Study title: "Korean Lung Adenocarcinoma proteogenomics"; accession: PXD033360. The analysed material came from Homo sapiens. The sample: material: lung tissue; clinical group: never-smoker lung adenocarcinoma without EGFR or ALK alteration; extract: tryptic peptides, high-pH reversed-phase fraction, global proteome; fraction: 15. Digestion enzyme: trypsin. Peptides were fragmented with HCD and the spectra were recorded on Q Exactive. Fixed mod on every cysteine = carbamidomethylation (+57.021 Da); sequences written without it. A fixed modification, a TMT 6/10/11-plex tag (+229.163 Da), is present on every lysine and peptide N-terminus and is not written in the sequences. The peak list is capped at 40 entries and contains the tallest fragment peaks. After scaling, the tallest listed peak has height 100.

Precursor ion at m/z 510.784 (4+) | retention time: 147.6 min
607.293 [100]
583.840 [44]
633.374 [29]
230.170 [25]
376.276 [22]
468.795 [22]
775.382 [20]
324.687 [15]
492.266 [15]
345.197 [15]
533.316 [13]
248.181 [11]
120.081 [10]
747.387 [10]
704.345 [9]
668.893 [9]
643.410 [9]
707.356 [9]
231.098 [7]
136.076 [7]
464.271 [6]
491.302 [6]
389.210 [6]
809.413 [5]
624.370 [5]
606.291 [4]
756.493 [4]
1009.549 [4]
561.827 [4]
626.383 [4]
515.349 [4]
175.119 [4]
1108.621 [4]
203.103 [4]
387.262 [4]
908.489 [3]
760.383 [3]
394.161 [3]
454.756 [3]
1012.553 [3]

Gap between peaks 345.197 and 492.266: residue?
Between the peaks lies a gap of 147.069, matching phenylalanine (F), for which the residue mass is 147.068.

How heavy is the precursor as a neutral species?
2039.107 Da = 4 × (m/z − 1.00728).

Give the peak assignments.
- y1 +K, 376.276
- y4++ +IQR, 387.262
- y5++ +Y, 468.795
- y6++ +E, 533.316
- y7++ +T, 583.840
- y8++ +V, 633.374
- y9++ +A, 668.893
- b1 +D, 345.197
- b2 +F, 492.266
- b3 +D, 607.293
- b4 +P, 704.345
- b5 +A, 775.382
- y2-NH3, 515.349
- y3-NH3, 643.410
- y4-NH3, 756.493
- y8-H2O++, 624.370
- a2, 464.271
- a5, 747.387
- TE-CO internal, 203.103
- TE internal, 231.098
- TEY internal, 394.161
- imm(F), 120.081
- imm(Y), 136.076
- intact tag, 230.170

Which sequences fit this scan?
DFDPAVTEYIQRK [99%]